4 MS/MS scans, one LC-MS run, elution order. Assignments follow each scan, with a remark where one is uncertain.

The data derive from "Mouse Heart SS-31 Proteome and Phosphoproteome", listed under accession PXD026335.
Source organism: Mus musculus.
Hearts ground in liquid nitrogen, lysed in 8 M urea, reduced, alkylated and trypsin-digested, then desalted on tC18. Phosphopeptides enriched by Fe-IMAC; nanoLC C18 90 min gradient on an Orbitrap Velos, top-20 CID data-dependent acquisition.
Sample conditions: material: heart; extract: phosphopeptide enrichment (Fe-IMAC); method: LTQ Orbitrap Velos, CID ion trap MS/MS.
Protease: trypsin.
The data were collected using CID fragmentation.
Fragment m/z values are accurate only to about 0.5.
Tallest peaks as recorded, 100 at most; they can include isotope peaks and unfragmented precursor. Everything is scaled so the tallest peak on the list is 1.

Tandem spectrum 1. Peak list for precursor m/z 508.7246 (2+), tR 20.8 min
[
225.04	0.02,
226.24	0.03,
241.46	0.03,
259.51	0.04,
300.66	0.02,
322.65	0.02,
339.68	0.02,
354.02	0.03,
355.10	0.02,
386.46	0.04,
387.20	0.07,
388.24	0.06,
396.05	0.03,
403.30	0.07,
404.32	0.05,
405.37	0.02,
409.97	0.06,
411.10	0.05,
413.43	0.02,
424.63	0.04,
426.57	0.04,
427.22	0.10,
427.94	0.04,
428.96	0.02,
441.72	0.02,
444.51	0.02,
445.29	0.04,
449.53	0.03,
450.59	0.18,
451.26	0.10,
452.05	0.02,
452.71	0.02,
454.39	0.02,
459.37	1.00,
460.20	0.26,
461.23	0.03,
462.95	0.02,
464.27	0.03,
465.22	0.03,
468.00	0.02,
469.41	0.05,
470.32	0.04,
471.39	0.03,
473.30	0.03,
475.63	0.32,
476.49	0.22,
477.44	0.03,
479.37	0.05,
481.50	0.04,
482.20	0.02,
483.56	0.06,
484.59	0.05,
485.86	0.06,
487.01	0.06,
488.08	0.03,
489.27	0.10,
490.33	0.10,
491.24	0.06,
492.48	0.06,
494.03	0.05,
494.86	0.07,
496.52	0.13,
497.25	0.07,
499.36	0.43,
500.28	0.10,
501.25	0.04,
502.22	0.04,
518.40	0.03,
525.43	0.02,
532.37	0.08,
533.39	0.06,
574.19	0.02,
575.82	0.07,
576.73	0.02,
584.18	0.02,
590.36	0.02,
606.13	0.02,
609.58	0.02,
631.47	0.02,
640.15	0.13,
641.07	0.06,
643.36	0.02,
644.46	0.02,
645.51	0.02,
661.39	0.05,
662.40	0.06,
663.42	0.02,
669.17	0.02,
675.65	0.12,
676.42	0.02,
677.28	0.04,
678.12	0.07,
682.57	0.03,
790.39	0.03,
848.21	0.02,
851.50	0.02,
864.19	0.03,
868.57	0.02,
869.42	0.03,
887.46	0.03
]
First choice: no confident match

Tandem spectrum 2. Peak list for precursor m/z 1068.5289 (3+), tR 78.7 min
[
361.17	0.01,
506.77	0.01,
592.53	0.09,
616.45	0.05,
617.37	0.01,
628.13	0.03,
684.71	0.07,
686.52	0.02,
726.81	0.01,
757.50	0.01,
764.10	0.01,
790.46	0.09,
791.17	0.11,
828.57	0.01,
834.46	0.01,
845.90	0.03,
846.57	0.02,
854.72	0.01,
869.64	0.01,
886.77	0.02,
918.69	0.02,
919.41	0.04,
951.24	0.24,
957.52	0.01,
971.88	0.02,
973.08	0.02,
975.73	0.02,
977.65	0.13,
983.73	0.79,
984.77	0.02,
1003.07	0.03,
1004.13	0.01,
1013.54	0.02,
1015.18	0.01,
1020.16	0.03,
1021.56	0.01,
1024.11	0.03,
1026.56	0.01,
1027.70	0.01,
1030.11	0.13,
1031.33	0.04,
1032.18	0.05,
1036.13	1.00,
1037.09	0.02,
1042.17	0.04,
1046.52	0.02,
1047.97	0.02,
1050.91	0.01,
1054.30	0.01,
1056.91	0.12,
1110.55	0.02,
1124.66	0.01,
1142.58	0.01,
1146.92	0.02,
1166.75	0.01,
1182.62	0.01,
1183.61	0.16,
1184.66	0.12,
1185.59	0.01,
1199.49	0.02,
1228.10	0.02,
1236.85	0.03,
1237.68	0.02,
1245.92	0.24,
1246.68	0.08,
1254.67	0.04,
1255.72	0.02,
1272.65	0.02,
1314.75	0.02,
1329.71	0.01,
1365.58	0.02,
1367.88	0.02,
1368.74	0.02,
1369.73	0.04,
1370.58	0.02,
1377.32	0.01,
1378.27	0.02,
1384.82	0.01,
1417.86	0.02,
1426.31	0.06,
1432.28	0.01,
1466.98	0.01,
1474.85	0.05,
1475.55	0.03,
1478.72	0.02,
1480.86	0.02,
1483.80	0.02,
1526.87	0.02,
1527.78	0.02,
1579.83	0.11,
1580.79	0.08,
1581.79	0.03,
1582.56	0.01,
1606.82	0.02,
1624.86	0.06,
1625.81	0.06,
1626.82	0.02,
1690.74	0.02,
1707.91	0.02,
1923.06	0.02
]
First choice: none found

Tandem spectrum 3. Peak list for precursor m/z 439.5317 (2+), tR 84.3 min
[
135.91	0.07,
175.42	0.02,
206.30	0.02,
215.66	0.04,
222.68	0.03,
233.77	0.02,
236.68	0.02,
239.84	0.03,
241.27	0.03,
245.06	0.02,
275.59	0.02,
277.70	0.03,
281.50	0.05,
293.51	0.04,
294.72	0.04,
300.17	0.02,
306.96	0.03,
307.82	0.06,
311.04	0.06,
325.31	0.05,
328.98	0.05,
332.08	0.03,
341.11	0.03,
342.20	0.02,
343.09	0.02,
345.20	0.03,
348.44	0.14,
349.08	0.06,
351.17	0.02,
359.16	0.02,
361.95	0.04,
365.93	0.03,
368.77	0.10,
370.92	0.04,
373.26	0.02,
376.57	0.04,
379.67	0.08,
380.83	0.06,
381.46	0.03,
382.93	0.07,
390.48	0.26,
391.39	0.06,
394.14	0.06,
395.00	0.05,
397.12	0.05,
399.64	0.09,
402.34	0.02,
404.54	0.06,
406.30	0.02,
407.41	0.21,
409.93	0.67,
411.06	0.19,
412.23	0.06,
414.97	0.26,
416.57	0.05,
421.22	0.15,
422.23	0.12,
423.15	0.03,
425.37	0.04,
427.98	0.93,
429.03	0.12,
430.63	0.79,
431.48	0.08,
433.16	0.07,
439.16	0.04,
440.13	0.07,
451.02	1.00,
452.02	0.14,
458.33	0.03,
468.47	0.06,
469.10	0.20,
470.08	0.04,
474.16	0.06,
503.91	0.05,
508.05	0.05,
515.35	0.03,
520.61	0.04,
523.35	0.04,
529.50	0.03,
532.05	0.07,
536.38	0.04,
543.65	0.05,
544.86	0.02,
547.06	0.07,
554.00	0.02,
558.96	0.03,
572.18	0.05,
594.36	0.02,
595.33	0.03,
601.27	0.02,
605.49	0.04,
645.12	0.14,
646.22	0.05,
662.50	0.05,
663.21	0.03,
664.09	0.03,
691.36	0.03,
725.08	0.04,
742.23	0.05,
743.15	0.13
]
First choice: no reliable match

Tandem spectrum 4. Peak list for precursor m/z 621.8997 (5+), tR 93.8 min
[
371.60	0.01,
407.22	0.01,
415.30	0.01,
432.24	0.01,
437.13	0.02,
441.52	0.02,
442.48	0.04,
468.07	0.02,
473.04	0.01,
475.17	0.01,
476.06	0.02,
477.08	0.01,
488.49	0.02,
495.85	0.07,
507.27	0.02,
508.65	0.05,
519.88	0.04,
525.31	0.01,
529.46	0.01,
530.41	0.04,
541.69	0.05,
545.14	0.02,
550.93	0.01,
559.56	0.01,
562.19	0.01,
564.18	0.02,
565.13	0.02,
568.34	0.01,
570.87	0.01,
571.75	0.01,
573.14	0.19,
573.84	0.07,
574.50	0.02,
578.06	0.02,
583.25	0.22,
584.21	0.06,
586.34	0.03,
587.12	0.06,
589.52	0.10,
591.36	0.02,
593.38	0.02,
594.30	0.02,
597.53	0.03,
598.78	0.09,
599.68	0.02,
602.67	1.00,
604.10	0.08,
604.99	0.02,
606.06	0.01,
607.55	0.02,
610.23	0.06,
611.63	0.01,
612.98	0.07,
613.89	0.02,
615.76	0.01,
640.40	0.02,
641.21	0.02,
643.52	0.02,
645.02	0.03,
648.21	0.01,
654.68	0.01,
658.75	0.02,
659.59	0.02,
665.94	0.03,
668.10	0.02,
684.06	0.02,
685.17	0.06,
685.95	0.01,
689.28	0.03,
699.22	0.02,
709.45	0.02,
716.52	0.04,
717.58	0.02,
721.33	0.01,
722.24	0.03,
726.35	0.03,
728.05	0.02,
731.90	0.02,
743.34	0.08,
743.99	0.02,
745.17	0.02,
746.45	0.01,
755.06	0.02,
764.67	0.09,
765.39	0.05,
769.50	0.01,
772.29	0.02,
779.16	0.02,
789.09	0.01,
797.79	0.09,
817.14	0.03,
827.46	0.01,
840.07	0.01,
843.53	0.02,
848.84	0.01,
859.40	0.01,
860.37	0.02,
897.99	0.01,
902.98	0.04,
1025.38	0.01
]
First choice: unknown